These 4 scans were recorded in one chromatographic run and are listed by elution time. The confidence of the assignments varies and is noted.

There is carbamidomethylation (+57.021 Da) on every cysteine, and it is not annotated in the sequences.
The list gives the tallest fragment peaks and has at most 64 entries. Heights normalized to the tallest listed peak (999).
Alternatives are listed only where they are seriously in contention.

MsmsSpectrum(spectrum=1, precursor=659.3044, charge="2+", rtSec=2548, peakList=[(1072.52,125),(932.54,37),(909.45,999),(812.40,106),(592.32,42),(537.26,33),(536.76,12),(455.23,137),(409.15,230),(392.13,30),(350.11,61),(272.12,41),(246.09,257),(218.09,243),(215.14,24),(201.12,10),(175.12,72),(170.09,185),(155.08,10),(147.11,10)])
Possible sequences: no peptide assigned

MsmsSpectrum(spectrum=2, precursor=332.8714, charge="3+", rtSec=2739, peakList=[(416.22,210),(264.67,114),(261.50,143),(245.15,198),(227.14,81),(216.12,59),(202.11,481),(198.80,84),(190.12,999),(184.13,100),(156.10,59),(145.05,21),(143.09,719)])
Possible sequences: unidentified

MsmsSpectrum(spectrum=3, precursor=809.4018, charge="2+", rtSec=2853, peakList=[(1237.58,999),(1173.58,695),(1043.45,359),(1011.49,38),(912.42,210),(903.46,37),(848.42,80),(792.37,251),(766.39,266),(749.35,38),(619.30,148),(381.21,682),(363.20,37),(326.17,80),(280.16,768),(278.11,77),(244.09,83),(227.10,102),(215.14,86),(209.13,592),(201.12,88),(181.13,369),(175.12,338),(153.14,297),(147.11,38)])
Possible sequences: not identified

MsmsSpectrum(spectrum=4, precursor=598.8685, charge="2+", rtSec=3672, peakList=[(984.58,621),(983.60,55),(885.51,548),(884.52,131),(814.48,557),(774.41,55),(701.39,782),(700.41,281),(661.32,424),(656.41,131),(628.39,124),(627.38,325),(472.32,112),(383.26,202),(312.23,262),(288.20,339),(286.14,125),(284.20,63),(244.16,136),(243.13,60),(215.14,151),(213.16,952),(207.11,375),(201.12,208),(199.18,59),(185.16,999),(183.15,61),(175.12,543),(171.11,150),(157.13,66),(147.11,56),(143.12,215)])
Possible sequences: no reliable match

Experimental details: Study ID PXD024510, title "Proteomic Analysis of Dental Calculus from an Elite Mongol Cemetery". Dental calculus demineralised and proteins extracted by SP3 modified for calculus, trypsin digestion; nanoLC on C18 HSS T3 column, Q Exactive or Q Exactive HF, data-dependent top-12 HCD. Experimental condition: organism: Homo sapiens; material: dental calculus (archaeological); extract: SP3 protein extraction, trypsin digest. Proteolysis: trypsin.